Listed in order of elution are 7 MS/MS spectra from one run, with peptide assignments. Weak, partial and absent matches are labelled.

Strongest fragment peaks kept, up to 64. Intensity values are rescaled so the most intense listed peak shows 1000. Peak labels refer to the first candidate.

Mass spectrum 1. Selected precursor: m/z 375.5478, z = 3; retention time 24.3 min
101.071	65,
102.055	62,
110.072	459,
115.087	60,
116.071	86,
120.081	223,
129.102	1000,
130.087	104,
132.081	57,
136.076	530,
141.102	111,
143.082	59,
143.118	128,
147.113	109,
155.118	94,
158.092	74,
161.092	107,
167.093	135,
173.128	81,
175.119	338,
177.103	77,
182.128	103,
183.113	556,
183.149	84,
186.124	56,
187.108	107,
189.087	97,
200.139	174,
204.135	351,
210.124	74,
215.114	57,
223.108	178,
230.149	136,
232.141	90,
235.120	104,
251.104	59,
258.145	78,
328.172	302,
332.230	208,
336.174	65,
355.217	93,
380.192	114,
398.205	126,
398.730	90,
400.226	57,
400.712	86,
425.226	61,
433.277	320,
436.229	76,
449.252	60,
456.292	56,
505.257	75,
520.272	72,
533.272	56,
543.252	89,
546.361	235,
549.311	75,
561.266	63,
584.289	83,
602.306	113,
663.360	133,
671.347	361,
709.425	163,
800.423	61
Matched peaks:
y1 147.113
y2 332.230
y3 433.277
y4 546.361
y5 709.425
y5++ 355.217
y6++ 398.730
y7++ 449.252
y1-H2O 129.102
y1-NH3 130.087
b2-H2O 210.124
b4-H2O 398.205
b5-H2O 561.266
a1 101.071
a2 200.139
imm(Y) 136.076
Assignment: QVTSYLTK(cam)K (50%); or QVTSYLTKK(cam) (25%)
These differ only in where the modification sits.

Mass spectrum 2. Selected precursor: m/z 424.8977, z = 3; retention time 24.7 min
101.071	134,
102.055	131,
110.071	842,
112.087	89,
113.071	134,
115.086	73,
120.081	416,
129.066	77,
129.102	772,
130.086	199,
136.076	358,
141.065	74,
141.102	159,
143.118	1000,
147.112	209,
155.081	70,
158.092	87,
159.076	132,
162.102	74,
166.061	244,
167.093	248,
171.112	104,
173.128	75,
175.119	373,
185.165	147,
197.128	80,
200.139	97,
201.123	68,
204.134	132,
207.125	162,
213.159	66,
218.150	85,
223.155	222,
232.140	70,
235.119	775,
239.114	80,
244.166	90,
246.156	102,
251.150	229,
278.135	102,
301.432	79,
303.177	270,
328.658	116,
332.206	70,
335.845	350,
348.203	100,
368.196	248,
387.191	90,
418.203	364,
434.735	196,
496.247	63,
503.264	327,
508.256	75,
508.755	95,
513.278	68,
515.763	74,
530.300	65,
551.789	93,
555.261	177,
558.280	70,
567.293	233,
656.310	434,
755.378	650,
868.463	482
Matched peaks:
y1 175.119
y2 246.156
y3 418.203
y4 555.261
y4++ 278.135
y5 656.310
y5++ 328.658
y6 755.378
y7 868.463
y7++ 434.735
y8++ 503.264
y8+++ 335.845
y9++ 551.789
y9+++ 368.196
b2 171.112
y1-NH3 158.092
a2 143.118
int(VT-CO) 173.128
int(LV-CO) 185.165
int(VT) 201.123
int(PH-CO) 207.125
int(LV) 213.159
int(HL-CO) 223.155
int(PH) 235.119
int(TH) 239.114
int(HL) 251.150
int(IPH) 348.203
imm(H) 110.071
imm(R-NH3) 112.087
Assignment: GIPHLVTHD(cam)AR (65%)

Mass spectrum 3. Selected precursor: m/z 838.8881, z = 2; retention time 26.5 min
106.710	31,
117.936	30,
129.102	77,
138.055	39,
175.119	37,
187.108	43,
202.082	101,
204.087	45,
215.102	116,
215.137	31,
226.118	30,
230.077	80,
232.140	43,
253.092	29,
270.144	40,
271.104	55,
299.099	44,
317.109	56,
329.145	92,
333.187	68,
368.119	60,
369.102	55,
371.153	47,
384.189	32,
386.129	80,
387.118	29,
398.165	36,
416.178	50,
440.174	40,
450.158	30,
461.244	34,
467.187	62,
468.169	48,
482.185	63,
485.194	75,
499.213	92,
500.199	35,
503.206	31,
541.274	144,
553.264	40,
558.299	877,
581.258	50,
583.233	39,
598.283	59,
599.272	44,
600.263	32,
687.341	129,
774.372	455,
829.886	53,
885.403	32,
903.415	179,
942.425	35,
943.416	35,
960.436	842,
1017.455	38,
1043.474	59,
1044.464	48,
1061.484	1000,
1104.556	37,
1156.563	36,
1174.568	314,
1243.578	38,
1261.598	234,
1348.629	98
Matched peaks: no ion series assigned
Assignment: unassigned

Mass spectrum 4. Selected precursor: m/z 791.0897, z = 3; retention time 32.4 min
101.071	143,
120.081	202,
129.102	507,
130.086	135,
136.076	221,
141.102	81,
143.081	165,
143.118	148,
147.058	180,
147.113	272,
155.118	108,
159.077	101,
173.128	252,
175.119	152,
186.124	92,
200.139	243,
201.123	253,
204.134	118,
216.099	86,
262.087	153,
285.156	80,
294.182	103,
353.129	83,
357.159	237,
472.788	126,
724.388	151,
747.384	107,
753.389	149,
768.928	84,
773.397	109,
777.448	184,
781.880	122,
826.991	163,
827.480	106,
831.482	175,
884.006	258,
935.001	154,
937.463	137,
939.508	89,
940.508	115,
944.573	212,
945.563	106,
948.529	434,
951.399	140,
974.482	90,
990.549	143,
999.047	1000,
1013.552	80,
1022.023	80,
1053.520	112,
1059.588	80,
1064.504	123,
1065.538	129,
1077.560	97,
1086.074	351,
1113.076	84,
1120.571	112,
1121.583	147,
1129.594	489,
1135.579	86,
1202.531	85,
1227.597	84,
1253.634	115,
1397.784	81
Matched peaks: no ion series assigned
Assignment: no peptide assigned

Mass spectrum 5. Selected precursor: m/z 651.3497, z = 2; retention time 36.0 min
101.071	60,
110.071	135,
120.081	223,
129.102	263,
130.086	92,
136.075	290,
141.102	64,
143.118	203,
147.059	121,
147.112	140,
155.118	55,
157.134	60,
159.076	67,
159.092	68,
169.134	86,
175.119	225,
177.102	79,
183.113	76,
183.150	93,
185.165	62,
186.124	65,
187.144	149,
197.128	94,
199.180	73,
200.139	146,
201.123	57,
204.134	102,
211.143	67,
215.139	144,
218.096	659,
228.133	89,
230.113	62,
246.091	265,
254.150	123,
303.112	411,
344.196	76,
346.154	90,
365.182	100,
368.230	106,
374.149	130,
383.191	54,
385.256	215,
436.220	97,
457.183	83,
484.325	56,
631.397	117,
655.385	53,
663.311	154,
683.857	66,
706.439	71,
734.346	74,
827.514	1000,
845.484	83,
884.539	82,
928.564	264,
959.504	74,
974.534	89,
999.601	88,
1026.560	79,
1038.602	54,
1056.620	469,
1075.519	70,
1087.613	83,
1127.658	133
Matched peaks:
y1 175.119
y3 385.256
y4 484.325
y5 631.397
y7 827.514
y8 928.564
y9 999.601
y10 1056.620
y11 1127.658
b2 246.091
b3 303.112
b4 374.149
y3-NH3 368.230
y10-H2O 1038.602
b5-H2O 457.183
a1 147.059
a2 218.096
a4 346.154
int(PV-CO) 169.134
int(PL-CO) 183.150
int(PV) 197.128
int(PL) 211.143
int(GAT) 230.113
int(PVF) 344.196
imm(F) 120.081
Assignment: (carb)-MAGATPVFVPLR (85%)
Mods: carbamylation on the N-terminus
Calculated mass: 1300.6962 Da
Matched intensity: 57%
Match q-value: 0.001

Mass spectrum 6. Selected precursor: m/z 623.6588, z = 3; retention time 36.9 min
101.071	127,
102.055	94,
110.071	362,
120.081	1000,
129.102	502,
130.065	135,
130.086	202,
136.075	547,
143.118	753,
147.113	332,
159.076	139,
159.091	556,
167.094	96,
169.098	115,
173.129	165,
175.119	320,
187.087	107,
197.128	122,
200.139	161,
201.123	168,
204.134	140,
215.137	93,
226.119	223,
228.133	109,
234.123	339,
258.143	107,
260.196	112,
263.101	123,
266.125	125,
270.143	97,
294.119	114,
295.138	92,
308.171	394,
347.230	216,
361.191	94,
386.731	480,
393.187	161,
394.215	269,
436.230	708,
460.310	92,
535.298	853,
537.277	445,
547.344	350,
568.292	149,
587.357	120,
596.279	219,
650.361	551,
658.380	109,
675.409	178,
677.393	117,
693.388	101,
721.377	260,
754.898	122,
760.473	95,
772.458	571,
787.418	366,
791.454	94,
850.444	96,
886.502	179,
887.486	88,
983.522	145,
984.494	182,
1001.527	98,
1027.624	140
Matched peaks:
y1 147.113
y2 260.196
y3 347.230
y4 460.310
y5 547.344
y6 675.409
y7 772.458
y7++ 386.731
y8 886.502
y9 1001.527
b2 308.171
b3 436.230
b4 535.298
b5 721.377
b5++ 361.191
y1-H2O 129.102
y1-NH3 130.086
y6-NH3 658.380
y9-H2O 983.522
y9-NH3 984.494
a1 143.118
int(SI-CO) 173.129
int(QV-CO) 200.139
int(SI) 201.123
int(PQ) 226.119
int(QV) 228.133
int(FD) 263.101
int(HQ) 266.125
imm(Q) 101.071
imm(H) 110.071
imm(F) 120.081
imm(W) 159.091
Assignment: (cam)-IHQVWFDNPQSISLK (50%); or IH(cam)QVWFDNPQSISLK (20%)
These differ only in where the modification sits.

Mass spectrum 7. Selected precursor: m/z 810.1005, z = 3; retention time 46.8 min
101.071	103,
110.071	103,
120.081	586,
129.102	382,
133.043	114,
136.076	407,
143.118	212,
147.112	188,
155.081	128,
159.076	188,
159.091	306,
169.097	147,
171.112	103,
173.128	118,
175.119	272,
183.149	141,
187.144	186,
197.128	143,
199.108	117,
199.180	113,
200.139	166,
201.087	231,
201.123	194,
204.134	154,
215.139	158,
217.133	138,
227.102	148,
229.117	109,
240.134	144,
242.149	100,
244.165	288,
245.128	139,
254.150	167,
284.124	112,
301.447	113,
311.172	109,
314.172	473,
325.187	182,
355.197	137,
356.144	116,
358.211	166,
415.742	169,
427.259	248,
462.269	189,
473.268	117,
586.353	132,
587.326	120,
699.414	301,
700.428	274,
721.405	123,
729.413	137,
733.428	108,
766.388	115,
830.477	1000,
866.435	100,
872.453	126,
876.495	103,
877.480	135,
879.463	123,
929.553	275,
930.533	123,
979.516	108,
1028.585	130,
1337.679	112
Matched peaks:
y1 147.112
y2 244.165
y4 473.268
y5 586.353
y6 733.428
y7 830.477
y7++ 415.742
y8 929.553
b2 201.087
b3 314.172
b4 427.259
y1-H2O 129.102
y3-NH3 355.197
y6-H2O++ 358.211
int(VGP) 254.150
int(GPE) 284.124
int(PEE) 356.144
imm(Q) 101.071
imm(F) 120.081
imm(C(cam)) 133.043
Assignment: AELLISTVGPEEC(cam)VVPFLTQPK selected as M+1 (90%)
Mods: carbamidomethylation on C13
Calculated mass: 2426.2767 Da
Matched intensity: 43%
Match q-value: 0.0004

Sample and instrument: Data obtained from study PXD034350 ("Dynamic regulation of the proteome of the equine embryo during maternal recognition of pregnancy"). The material is from Equus caballus. The study examines how the proteome and transcriptome of the equine embryo change during maternal recognition of pregnancy. Embryos were collected by uterine flushing from mares on days 10 to 13 after ovulation, and proteins were compared mainly between small (≤5 mm) and large (≥7 mm) embryos. Sample conditions: material: embryo (conceptus). The proteins had been digested by trypsin. Data were collected with HCD fragmentation on Q Exactive HF.